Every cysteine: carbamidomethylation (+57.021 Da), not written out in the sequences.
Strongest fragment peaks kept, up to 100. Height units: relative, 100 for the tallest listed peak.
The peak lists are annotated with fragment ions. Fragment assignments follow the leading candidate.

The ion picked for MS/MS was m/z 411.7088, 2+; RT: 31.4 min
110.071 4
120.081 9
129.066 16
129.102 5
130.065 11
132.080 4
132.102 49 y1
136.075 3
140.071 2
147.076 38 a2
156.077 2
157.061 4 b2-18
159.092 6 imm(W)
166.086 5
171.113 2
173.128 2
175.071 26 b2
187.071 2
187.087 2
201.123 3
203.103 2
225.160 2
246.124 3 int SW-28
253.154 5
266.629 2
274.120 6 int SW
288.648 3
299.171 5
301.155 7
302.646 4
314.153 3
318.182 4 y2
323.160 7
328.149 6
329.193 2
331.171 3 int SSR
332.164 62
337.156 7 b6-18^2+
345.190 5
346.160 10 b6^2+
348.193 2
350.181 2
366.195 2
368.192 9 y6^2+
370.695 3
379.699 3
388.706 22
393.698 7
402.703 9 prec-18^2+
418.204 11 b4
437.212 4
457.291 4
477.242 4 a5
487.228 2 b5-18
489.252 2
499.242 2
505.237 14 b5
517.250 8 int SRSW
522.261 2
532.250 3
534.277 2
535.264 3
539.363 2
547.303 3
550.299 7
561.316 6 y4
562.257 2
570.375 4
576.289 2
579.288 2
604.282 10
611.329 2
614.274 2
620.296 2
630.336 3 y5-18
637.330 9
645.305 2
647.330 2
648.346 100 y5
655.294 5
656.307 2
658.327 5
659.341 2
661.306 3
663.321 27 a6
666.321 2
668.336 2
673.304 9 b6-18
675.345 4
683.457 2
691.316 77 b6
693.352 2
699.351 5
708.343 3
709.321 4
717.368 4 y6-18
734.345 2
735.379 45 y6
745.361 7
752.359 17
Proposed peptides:
  SSSRSWI: 99%
Explained intensity: 57%; Precursor neutral mass: 821.403 Da; Order not fixed by the main ion series: none

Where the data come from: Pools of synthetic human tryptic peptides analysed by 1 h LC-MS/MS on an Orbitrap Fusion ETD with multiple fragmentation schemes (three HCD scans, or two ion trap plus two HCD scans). Method used for fragmentation: HCD. Material: synthetic peptides.